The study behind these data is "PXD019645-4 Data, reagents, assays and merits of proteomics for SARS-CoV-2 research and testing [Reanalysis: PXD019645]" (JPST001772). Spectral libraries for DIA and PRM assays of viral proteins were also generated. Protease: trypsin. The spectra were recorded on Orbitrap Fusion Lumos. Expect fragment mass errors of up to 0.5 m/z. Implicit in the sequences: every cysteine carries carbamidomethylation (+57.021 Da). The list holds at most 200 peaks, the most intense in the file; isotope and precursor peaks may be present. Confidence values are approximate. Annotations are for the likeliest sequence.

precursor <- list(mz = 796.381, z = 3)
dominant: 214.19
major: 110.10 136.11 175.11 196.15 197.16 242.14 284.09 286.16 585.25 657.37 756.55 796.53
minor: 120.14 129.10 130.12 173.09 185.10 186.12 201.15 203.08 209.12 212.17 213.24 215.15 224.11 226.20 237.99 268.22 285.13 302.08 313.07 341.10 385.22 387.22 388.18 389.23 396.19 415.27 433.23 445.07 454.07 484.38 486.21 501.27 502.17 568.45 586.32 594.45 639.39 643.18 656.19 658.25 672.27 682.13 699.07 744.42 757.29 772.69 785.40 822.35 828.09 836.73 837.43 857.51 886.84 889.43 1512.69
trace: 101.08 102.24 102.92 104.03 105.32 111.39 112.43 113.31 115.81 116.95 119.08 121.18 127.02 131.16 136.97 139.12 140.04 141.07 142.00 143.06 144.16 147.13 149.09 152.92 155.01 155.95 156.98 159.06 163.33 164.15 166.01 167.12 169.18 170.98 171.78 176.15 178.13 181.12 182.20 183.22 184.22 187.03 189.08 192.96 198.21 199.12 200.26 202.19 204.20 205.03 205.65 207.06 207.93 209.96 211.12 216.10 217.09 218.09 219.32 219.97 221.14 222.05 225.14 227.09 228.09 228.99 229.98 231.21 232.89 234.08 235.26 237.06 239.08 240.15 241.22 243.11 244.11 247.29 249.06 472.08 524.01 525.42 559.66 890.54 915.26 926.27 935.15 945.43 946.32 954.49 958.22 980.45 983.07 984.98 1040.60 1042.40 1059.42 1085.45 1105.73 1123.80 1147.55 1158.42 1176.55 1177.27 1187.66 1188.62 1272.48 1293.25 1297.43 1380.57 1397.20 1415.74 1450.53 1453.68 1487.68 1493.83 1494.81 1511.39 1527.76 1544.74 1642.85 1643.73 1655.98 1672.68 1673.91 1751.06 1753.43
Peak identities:
y1 +R	175.11
y3++ +LI	201.15
y5 +PS	585.25
y6 +S	672.27
y7 +L	785.40
y8 +C	945.43
y10 +AC	1176.55
y11++ +H	657.37
y13++ +PT	756.55
y14++ +M	822.35
y15++ +A	857.51
b2 +QL	242.14
y1-H2O	156.98
b2-H2O	224.11
b3-H2O	387.22
b3-NH3	388.18
b4-NH3	445.07
a1	101.08
a2	214.19
M immonium	104.03
H immonium	110.10
Y immonium	136.11
y5 iso1	586.32
Peptide: QLYGPDAMPTHACCLSPSLIR [secure]
Mods: only the fixed ones; Molecular formula: C102H163N29O31S3; Calculated monoisotopic mass: 2386.1232 Da; Explained intensity: 33%; Cleavages seen: 12 of 20; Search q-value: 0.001